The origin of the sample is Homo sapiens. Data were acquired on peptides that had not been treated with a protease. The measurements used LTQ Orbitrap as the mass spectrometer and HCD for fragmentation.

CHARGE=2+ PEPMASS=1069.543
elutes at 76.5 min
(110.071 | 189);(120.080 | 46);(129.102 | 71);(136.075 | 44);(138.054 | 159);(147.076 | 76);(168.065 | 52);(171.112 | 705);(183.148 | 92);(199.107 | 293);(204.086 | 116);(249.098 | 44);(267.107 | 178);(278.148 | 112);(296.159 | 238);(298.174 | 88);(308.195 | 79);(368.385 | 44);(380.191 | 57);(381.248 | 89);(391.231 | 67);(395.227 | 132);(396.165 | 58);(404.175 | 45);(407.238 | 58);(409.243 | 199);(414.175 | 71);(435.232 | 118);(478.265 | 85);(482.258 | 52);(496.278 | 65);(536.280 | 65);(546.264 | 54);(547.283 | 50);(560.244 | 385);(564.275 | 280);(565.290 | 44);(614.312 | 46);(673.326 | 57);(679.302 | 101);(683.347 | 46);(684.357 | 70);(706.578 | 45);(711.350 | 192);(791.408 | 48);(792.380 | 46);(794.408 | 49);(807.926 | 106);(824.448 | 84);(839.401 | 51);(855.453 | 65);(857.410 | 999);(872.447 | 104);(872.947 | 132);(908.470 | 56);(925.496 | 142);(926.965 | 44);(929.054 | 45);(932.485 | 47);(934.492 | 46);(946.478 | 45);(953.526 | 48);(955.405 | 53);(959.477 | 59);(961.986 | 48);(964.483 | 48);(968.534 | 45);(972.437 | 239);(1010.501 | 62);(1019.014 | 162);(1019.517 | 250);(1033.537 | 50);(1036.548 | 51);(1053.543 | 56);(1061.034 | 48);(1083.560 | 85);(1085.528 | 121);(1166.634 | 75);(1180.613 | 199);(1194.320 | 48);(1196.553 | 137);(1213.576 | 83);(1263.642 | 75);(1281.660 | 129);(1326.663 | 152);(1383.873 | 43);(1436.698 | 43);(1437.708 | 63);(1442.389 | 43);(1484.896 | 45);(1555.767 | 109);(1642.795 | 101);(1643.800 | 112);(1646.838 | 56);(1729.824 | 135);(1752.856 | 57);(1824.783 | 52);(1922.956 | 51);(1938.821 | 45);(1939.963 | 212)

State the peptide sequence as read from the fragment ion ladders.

With a charge of 2+, the precursor at m/z 1069.543 amounts to 2137.071 Da as a neutral molecule.

y ladder, starting at 19.018 for water plus a proton, read from the C-terminus:
y1 147.076: +128.058 = Q
y ion 560.244: +413.168 = a stretch that the mass alone does not identify
y ion 673.326: +113.082 = L/I
y ion 857.410: +184.084 = a gap that may be P + S (this step gives no order)
y ion 972.437: +115.027 = D
y ion 1085.528: +113.091 = L/I
y ion 1213.576: +128.048 = Q
y ion 1326.663: +113.087 = L/I
y ion 1555.767: +229.104 = a gap that may be Q + T (this step gives no order)
y ion 1642.795: +87.028 = S
y ion 1729.824: +87.029 = S
y ion 1939.963: +210.139 = a gap that may be L/I + P (this step gives no order)
From the final y ion to the whole peptide (MH+): 198.12 = a gap that may be P + T (this step gives no order)

Reading from the N-terminal end, the b series starts at a proton (1.007):
b2 199.107: +198.100 = a gap that may be P + T (this step gives no order)
b3 296.159: +97.052 = P
b4 409.243: +113.084 = L/I
b5 496.278: +87.035 = S
b7 684.357: +188.079 = a gap that may be G + M, or S + T (this step gives no order)
b9 925.496: +241.139 = a gap that may be L/I + Q (this step gives no order)
b10 1053.543: +128.047 = Q
b11 1166.634: +113.091 = L/I
b12 1281.660: +115.026 = D

Given the precursor mass, the b ion at 684.357 and the y ion at 1555.767 break bonds that are 101.04 apart: T
Given the precursor mass, the b ion at 684.357 and the y ion at 1326.663 break bonds that are 128.07 apart: Q

Putting the steps together: [198.100 Da]PLSSTQLQLD[184.084 Da]L[413.168 Da]Q. This is not a full sequence. L = Leu or Ile.

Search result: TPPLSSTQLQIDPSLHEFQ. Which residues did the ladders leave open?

Gap 198.100 -> TP (198.100)
Gap 184.084 -> PS (184.085)
Gap 413.168 -> HEF (413.170)
Peptide mass: 2137.069 Da (calculated).

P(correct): 0.99
Identified fragments:
857.410: y(7)
171.112: a(2)
560.244: y(4)
199.107: b(2)
564.275: int PSLHE
1019.517: y(18) 2+ isotope
972.437: y(8)
296.159: b(3)
1939.963: y(17)
409.243: b(4)
110.071: Imm-H
267.107: int HE
1019.014: y(18) 2+
1326.663: y(11)
925.496: b(9)
1196.553: y(10)-NH3
1729.824: y(15)
395.227: int PPLS
1281.660: b(12)
1085.528: y(9)
435.232: int PSLH
1643.800: y(14) isotope
278.148: b(3)-H2O
1555.767: y(13)
1642.795: y(14)
381.248: a(4)
298.174: int PLS
478.265: b(5)-H2O
1213.576: y(10)
308.195: int PPL
147.076: y(1)
1166.634: b(11)
1263.642: b(12)-H2O
414.175: int HEF
684.357: b(7)
391.231: b(4)-H2O
496.278: b(5)
1437.708: y(12)-H2O isotope
1010.501: y(18)-NH3 2+
396.165: int HEF-H2O
380.191: int LHE
673.326: y(5)
1053.543: b(10)
908.470: b(9)-NH3
955.405: y(8)-NH3
482.258: int PPLSS
839.401: y(7)-H2O
1922.956: y(17)-NH3
794.408: b(8)-H2O
614.312: int PLSSTQ
120.080: Imm-F
404.175: int SSTQ
565.290: b(6)-H2O
249.098: int HE-H2O
1436.698: y(12)-H2O